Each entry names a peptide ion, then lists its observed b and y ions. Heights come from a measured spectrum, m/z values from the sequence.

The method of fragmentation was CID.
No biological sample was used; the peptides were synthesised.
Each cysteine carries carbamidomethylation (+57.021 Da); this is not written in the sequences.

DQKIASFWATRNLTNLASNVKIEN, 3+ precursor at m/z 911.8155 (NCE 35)
372.188   7 "b3"; 375.187   1 "y3"; 485.272   19 "b4"
503.282   10 "y4"; 524.267   1 "b9++"; 556.309   10 "b5"
602.351   6 "y5"; 643.341   6 "b6"; 652.841   6 "b11++"
658.364   3 "y12++"; 709.862   4 "b12++"; 715.386   3 "y13++"
716.394   7 "y6"; 766.404   11 "b13++"; 790.409   10 "b7"
793.436   6 "y14++"; 803.426   21 "y7"; 816.928   10 "b14++"
843.960   8 "y15++"; 873.950   68 "b15++"; 874.463   49 "y8"
879.479   22 "y16++"; 930.492   18 "b16++"; 966.010   28 "b17++"
972.518   17 "y17++"; 976.489   4 "b8"; 987.547   7 "y9"
1009.526   10 "b18++"; 1046.053   8 "y18++"; 1047.526   7 "b9"
1066.548   11 "b19++"; 1089.569   38 "y19++"; 1101.590   12 "y10"
1116.082   71 "b20++"; 1125.087   100 "y20++"; 1148.573   3 "b10"
1180.130   22 "b21++"; 1181.629   97 "y21++"; 1202.638   10 "y11"
1236.672   25 "b22++"; 1245.677   31 "y22++"; 1301.193   6 "b23++"
1304.675   1 "b11"; 1315.722   3 "y12"; 1429.765   3 "y13"

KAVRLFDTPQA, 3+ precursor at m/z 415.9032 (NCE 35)
315.166   1 "y3"; 466.272   40 "b8++"; 514.798   11 "b9++"
523.785   24 "y9++"; 578.827   100 "b10++"

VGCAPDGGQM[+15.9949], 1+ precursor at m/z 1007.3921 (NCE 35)
388.165   3 "b4"; 408.155   4 "y4"; 600.245   11 "b6"
620.234   100 "y6"; 657.266   4 "b7"; 691.272   20 "y7"
714.288   6 "b8"; 842.346   32 "b9"; 851.302   12 "y8"
908.324   5 "y9"

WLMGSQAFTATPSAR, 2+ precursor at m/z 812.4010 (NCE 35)
300.171   14 "b2"; 333.188   2 "y3"; 430.241   100 "y4"
431.211   27 "b3"; 488.233   3 "b4"; 531.289   77 "y5"
575.265   5 "b5"; 602.326   40 "y6"; 662.819   60 "y13++"
703.323   68 "b6"; 719.361   6 "y14++"; 774.360   20 "b7"
850.442   57 "y8"; 921.429   56 "b8"; 1022.476   11 "b9"
1049.537   19 "y10"; 1093.514   26 "b10"; 1136.569   12 "y11"
1193.591   37 "y12"; 1194.561   60 "b11"; 1324.631   30 "y13"
1449.683   3 "b14"

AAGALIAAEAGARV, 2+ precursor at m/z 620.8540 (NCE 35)
200.103   1 "b3"; 271.140   3 "b4"; 274.187   4 "y2"
345.224   4 "y3"; 384.224   9 "b5"; 402.246   12 "y4"
473.283   9 "y5"; 485.788   1 "y10++"; 497.308   16 "b6"
521.306   3 "y11++"; 549.817   3 "y12++"; 562.315   100 "b13++"
568.345   12 "b7"; 585.336   5 "y13++"; 602.326   18 "y6"
639.382   5 "b8"; 673.363   9 "y7"; 744.400   14 "y8"
768.425   8 "b9"; 839.462   13 "b10"; 857.484   17 "y9"
896.484   4 "b11"; 967.521   6 "b12"; 970.568   5 "y10"

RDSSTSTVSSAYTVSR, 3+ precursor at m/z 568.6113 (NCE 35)
175.119   4 "y1"; 262.151   19 "y2"; 313.169   2 "y5++"
359.167   9 "b3"; 361.219   23 "y3"; 368.167   4 "b7++"
392.203   5 "y7++"; 417.701   25 "b8++"; 435.719   16 "y8++"
461.217   23 "b9++"; 462.267   32 "y4"; 485.254   4 "y9++"
504.733   9 "b10++"; 535.777   4 "y10++"; 540.252   33 "b11++"
547.247   9 "b5"; 621.784   33 "b12++"; 625.330   100 "y5"
672.307   33 "b13++"; 673.333   5 "y13++"; 696.367   23 "y6"
721.842   32 "b14++"; 735.327   16 "b7"; 765.358   42 "b15++"
783.400   16 "y7"; 834.395   21 "b8"; 870.432   39 "y8"
921.427   4 "b9"; 1079.496   4 "b11"